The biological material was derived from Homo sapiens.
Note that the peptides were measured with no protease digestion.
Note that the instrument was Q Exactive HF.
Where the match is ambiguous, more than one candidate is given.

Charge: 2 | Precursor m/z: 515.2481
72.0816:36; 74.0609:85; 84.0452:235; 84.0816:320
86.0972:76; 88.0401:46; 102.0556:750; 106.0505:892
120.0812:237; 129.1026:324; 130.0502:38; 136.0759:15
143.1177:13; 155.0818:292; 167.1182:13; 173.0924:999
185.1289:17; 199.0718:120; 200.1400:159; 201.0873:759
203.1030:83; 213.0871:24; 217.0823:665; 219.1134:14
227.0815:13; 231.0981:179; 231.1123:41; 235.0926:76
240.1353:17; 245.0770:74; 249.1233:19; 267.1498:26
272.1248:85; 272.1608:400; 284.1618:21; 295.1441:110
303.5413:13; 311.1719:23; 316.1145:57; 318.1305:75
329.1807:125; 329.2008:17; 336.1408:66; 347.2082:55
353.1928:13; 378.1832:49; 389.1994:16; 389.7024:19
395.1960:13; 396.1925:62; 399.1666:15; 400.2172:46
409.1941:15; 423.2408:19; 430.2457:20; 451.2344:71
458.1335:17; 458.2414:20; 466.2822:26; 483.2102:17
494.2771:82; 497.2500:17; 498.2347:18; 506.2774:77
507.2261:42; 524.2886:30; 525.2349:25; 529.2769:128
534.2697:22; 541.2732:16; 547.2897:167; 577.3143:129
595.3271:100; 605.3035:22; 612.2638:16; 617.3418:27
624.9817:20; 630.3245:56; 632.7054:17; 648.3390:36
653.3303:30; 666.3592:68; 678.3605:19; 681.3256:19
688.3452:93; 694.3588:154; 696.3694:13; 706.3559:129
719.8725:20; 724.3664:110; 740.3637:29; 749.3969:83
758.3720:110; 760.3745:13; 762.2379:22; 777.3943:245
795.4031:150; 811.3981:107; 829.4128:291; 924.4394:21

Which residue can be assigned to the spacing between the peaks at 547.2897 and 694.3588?
The spacing comes out at 147.0691. That corresponds to phenylalanine (F), residue mass 147.0684.

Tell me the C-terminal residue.
Serine, i.e. S.

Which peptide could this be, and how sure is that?
AEAKFFTES, almost certain, 99%

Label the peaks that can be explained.
74.06 -> imm(T); 84.05 -> imm(E-H2O); 84.08 -> imm(K-NH3); 88.04 -> y1-H2O; 102.06 -> imm(E); 106.05 -> y1; 120.08 -> imm(F); 173.09 -> a2; 200.14 -> internal AK; 201.09 -> b2; 203.10 -> internal TE-CO; 213.09 -> internal TE-H2O; 217.08 -> y2-H2O; 231.10 -> internal TE; 231.11 -> internal FT-H2O; 235.09 -> y2; 249.12 -> internal FT; 267.15 -> internal FF-CO; 272.12 -> b3; 295.14 -> internal FF; 311.17 -> internal EAK-H2O; 318.13 -> y3-H2O; 329.18 -> internal EAK; 336.14 -> y3; 347.21 -> internal AKF; 378.18 -> internal FFT-H2O; 389.20 -> b7-H2O 2+; 396.19 -> internal FFT; 400.22 -> b4; 423.24 -> internal KFF; 483.21 -> y4; 494.28 -> internal AKFF; 524.29 -> internal KFFT; 525.23 -> internal FFTE; 529.28 -> b5-H2O; 547.29 -> b5; 612.26 -> y5-H2O; 666.36 -> a6; 694.36 -> b6; 740.36 -> y6-H2O; 758.37 -> y6; 777.39 -> b7-H2O; 795.40 -> b7; 811.40 -> y7-H2O; 829.41 -> y7; 924.44 -> b8